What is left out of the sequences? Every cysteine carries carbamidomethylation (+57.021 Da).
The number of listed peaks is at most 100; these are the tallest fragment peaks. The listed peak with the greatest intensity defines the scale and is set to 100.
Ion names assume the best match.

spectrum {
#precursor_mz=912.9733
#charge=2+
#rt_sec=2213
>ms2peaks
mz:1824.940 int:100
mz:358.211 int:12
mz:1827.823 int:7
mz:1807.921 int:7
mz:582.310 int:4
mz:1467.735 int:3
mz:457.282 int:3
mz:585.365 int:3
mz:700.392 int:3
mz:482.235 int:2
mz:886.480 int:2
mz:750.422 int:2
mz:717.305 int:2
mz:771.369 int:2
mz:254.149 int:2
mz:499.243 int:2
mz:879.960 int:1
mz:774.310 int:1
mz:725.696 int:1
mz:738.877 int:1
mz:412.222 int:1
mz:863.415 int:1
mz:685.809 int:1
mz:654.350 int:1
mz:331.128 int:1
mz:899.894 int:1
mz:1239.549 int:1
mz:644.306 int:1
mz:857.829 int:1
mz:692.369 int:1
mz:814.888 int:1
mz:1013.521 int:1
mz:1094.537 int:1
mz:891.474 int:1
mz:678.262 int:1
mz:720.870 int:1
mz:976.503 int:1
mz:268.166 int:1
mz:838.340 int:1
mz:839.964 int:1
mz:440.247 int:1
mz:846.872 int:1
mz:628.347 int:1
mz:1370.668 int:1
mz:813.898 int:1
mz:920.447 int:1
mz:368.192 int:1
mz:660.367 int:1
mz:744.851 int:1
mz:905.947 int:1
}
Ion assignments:
358.211,y3+
457.282,y4+
585.365,y5+
700.392,y6+
886.480,y7+
1467.735,b15+
440.247,y4-NH3+
654.350,y11-H2O++
368.192,b5-H2O+
482.235,b7-H2O+
1824.940,precursor+
Rank 1: SGALGGGVGPWWDKVPNK - 90%
PTMs: none
Elemental formula: C84H125N23O23
Monoisotopic mass: 1823.9319 Da
Error: +0.1 ppm
Matched intensity: 68%
Bond coverage: 5 of 17
From protein: 2,3,4,5-tetrahydropyridine-2,6-dicarboxylate N-succinyltransferase (dapD, Q9ABE7)
Protein positions: 76-93
Protein's organism: Caulobacter vibrioides
Neutral mass: 1823.932 Da
Order not fixed by the main ion series: S1-W11, P16-K18

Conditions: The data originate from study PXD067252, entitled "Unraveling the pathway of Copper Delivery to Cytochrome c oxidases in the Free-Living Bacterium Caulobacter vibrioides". Sample: Caulobacter vibrioides NA1000. Experimental condition: strain: NA1000; material: whole cells. Digested with trypsin. MS used: timsTOF Pro.